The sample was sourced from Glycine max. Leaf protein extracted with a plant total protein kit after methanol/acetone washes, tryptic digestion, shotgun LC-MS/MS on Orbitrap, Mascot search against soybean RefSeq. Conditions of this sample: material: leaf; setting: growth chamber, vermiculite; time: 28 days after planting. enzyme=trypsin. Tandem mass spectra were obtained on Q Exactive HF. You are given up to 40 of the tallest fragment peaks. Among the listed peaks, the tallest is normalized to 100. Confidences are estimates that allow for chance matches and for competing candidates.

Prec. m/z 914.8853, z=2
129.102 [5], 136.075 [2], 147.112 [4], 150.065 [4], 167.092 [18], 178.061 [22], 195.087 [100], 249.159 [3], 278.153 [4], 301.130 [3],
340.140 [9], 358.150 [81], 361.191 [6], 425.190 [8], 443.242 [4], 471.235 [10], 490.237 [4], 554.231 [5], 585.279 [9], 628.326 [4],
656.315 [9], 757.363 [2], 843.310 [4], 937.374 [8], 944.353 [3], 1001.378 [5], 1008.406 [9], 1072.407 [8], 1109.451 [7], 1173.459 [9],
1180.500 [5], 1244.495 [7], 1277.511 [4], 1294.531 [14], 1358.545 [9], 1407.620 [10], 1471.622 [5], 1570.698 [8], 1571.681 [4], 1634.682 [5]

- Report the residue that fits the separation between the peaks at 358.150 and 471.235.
  Gap: 113.085 | Match: leucine or isoleucine (L/I) | Residue mass: 113.084

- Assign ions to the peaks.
  y1 +K: 147.112
y2 +M: 278.153
y3 +M(+15.99): 425.190
y4 +E: 554.231
y6 +C(+57.02)E: 843.310
y7 +T: 944.353
y8 +G: 1001.378
y9 +A: 1072.407
y10 +T: 1173.459
y11 +A: 1244.495
y12 +N: 1358.545
y13 +L: 1471.622
y14 +Y: 1634.682
b2 +GH: 195.087
b3 +Y: 358.150
b4 +L: 471.235
b5 +N: 585.279
b6 +A: 656.315
b7 +T: 757.363
y1-H2O: 129.102
y3-CH4SO: 361.191
y4-CH4SO: 490.237
y8-CH4SO: 937.374
y9-CH4SO: 1008.406
y11-CH4SO: 1180.500
y13-CH4SO: 1407.620
y14-CH4SO: 1570.698
b3-H2O: 340.140
a2: 167.092
a4: 443.242
int. HY: 301.130
imm. Y: 136.075

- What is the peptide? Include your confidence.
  {"GHYLNATAGTC(+57.02)EEM(+15.99)MK": "90%", "GHYLNATAGTC(+57.02)EEMM(+15.99)K": "5%"}
The doubt is over which residue is modified.

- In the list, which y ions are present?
  y1, y2, y3, y4, y6, y7, y8, y9, y10, y11, y12, y13 and y14.

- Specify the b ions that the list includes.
  b2, b3, b4, b5, b6 and b7.

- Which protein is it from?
  Ribulose bisphosphate carboxylase large chain (rbcL, P27066), residues 237 to 252.